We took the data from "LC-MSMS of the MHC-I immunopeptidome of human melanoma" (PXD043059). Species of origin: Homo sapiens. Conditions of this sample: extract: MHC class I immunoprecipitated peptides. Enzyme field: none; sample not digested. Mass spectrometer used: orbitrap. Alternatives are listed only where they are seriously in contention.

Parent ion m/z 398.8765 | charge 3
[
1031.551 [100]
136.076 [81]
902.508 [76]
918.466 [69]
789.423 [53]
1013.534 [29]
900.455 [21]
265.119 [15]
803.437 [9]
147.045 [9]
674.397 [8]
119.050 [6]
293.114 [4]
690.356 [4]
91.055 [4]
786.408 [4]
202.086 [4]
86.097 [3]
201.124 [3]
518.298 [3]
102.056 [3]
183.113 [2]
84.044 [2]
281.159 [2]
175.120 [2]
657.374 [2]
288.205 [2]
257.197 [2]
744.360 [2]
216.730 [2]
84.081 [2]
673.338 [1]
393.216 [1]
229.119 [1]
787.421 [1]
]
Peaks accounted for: 1031.551: y8; 136.076: Y immonium; 902.508: y7; 1013.534: y8-H2O; 265.119: a2; 803.437: y6; 674.397: y5; 293.114: b2; 786.408: y6-NH3; 86.097: L/I immonium; 201.124: int(EV-CO); 518.298: y4; 102.056: E immonium; 84.044: E-H2O immonium; 657.374: y5-NH3; 288.205: y2; 393.216: y6-H2O++; 229.119: int(EV)
Top hit: YEVERTERI, probability 0.99
Chemical formula: C51H83N15O18; Precursor error: +3.0 ppm; Explained intensity: 65%; Bonds covered: 6 of 8; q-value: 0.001; Protein match: Copine-3 (CPNE3, O75131); Location: 43-51; Stretches of unproven order: T6-E7, R8-I9